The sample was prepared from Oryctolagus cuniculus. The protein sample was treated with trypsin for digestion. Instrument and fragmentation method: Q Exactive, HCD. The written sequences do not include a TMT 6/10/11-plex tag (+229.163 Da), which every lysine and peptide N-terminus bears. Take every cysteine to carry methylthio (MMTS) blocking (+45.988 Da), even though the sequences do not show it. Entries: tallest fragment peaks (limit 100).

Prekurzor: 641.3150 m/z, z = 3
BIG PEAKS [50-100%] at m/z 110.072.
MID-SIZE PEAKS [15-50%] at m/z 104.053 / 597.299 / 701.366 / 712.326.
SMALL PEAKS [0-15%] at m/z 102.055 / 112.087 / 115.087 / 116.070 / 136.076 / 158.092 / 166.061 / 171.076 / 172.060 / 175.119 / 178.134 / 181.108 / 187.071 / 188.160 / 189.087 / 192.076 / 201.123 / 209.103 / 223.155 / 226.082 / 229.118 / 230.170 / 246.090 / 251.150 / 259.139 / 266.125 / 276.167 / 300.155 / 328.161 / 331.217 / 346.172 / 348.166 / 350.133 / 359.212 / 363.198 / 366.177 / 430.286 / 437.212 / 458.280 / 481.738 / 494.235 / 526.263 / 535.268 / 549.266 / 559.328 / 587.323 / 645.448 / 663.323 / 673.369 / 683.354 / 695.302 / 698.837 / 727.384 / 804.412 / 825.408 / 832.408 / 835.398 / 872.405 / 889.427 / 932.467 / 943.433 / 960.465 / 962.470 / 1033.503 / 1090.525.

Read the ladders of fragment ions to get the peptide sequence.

Since the precursor at m/z 641.3150 has charge 3+, its neutral mass is 1920.923 Da.

y series | from C-terminus | start H2O + H+ (19.018):
y1 175.119: +156.101 = R
y2 276.167: +101.048 = T
y3 363.198: +87.031 = S
y4 526.263: +163.065 = Y
y5 597.299: +71.036 = A
y6 712.326: +115.027 = maybe D
y7 825.408: +113.082 = L/I
y8 962.470: +137.062 = H
y9 1033.503: +71.033 = A
y10 1090.525: +57.022 = G
Spacing between the final y ion and MH+: 831.41 = a stretch that the mass alone does not identify

In the b series, reading runs from the N-terminus and begins at a proton (1.007):
b1 359.212: +358.205 = E with the terminal +229.16
b2 458.280: +99.068 = V
b3 587.323: +129.043 = E
b4 701.366: +114.043 = N
b5 832.408: +131.042 = M
b6 889.427: +57.019 = G
b7 960.465: +71.038 = A

The steps fix EVENMGAHL{115.027}AYSTR, where a mass stands for residues that they leave open. L stands for leucine or isoleucine, which have the same mass.

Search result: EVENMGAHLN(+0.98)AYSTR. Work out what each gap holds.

N(+0.98) accounts for the 115.027 gap (calc. 115.027).
Its calculated mass is 1920.920 Da, and the precursor gives 1920.923.

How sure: 99%
Peaks accounted for:
* 102.055 = imm. E
* 104.053 = imm. M
* 110.072 = imm. H
* 112.087 = imm. R-NH3
* 136.076 = imm. Y
* 158.092 = y1-NH3
* 171.076 = internal ST-H2O
* 175.119 = y1
* 181.108 = internal AH-CO
* 187.071 = internal N(+0.98)A
* 189.087 = internal ST
* 201.123 = internal VE-CO
* 209.103 = internal AH
* 223.155 = internal HL-CO
* 229.118 = internal VE
* 230.170 = tag ion
* 246.090 = internal NM
* 251.150 = internal HL
* 259.139 = y2-NH3
* 266.125 = internal GAH
* 276.167 = y2
* 300.155 = internal LN(+0.98)A
* 331.217 = a1
* 346.172 = y3-NH3
* 350.133 = internal N(+0.98)AY
* 359.212 = b1
* 363.198 = y3
* 366.177 = internal HLN(+0.98)
* 430.286 = a2
* 437.212 = internal AHLN(+0.98)
* 458.280 = b2
* 481.738 = y8++
* 526.263 = y4
* 549.266 = b8++
* 559.328 = a3
* 587.323 = b3
* 597.299 = y5
* 663.323 = b10++
* 673.369 = a4
* 683.354 = b4-H2O
* 695.302 = y6-NH3
* 698.837 = b11++
* 701.366 = b4
* 712.326 = y6
* 804.412 = a5
* 825.408 = y7
* 832.408 = b5
* 872.405 = b6-NH3
* 889.427 = b6
* 932.467 = a7
* 943.433 = b7-NH3
* 960.465 = b7
* 962.470 = y8
* 1033.503 = y9
* 1090.525 = y10